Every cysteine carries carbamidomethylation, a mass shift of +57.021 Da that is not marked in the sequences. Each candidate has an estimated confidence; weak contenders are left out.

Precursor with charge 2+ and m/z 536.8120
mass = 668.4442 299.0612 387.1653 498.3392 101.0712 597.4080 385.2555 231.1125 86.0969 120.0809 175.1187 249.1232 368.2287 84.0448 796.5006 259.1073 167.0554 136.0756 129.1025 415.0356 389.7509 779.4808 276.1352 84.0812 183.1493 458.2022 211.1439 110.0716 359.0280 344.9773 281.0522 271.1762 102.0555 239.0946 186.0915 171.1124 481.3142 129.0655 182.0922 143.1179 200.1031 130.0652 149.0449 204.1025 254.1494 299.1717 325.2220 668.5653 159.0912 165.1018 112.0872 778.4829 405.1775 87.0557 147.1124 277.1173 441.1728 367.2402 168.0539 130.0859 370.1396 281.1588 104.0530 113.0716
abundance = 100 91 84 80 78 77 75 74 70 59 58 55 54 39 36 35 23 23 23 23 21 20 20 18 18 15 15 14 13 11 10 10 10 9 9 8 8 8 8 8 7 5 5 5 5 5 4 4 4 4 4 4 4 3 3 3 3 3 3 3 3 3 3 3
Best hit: EFQAVLPIR (almost certain, 99%)
Mods: none
Calculated mass: 1071.6077 Da
Precursor error: +1.6 ppm
Bond coverage: 6 of 8
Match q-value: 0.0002
Observed mass: 1071.609 Da
Residues whose order the peaks leave open: E1-F2, P7-I8
Fragment matches: 84.0448 immonium E-H2O, 86.0969 immonium L/I, 101.0712 immonium Q, 102.0555 a1, 112.0872 immonium R-NH3, 120.0809 immonium F, 143.1179 internal AV-CO, 171.1124 internal AV, 175.1187 y1, 183.1493 internal LP-CO, 200.1031 internal QA, 211.1439 internal LP, 249.1232 a2, 259.1073 b2-H2O, 271.1762 y2-NH3, 276.1352 internal FQ, 277.1173 b2, 299.1717 internal QAV, 368.2287 y3-NH3, 385.2555 y3, 387.1653 b3-H2O, 405.1775 b3, 458.2022 b4-H2O, 481.3142 y4-NH3, 498.3392 y4, 597.4080 y5, 668.4442 y6, 779.4808 y7-NH3, 796.5006 y7

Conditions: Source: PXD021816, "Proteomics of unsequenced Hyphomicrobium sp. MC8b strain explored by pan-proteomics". organism=Hyphomicrobium sp. MC8b. Differential label-free shotgun proteomics of the unsequenced dichloromethane-degrading bacterium Hyphomicrobium sp. MC8b grown with dichloromethane or methanol as sole carbon source (five biological replicates each in the study), searched against a pan-proteome database of 13 Hyphomicrobium genomes. The aim was to identify proteins needed for dichloromethane degradation, notably the DcmA dehalogenase. Experimental condition: strain: MC8b; material: cells; medium: mineral minimal medium; time: exponential phase; genome: PRJEB40967. Protease: trypsin. Instrument used: Q Exactive HF.